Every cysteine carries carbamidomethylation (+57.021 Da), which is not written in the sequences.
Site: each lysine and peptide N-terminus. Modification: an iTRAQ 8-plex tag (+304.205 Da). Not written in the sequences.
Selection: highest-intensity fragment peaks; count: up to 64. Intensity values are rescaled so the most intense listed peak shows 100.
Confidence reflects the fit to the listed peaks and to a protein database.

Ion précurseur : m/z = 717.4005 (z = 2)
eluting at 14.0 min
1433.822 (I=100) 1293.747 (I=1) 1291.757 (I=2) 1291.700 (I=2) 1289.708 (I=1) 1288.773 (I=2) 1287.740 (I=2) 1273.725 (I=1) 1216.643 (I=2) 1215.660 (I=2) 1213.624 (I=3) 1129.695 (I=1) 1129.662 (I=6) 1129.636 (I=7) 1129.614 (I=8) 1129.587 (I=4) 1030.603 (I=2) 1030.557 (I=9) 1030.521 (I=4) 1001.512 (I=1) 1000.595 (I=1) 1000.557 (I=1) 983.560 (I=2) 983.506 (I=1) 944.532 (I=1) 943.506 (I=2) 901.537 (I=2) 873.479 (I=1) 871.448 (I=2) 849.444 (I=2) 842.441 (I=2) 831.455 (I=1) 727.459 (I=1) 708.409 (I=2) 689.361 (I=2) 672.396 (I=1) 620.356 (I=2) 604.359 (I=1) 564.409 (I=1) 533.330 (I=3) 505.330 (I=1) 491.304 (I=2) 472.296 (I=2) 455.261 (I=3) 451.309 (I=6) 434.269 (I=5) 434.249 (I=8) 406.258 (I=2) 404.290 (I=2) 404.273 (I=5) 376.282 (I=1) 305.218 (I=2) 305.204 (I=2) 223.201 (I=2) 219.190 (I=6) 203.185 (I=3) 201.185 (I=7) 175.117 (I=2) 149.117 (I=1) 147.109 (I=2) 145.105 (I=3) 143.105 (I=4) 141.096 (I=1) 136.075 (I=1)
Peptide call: VSAAESIPVTR
Probability: 90%
Runners-up: -
Mods: only the fixed ones
Elemental formula: C55[13C]7H108N17[15N]O20
Calculated mass: 1432.8192 Da
Mass error: -22.9 ppm
Cleavages seen: 6 of 10
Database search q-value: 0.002
Neutral mass: 1432.786 Da
Order taken from the database: A3-E5, P8-T10
Peak identities:
y1	175.117
cleaved tag	305.204
a1	376.282
b1	404.273
y4-NH3	455.261
y4	472.296
b2	491.304
y6	672.396
parent-H2O++	708.409
b6-H2O	831.455
b6	849.444
y9	943.506
b7-H2O	944.532
y10	1030.557
parent	1433.822

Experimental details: The sample under study is from Arachis hypogaea. Experimental condition: run type: fraction series; material: shell; extract: high-pH reversed-phase peptide fraction; itraq channels: mixed treatment conditions. Enzyme used for proteolysis: trypsin. Instrument for these spectra: TripleTOF 5600.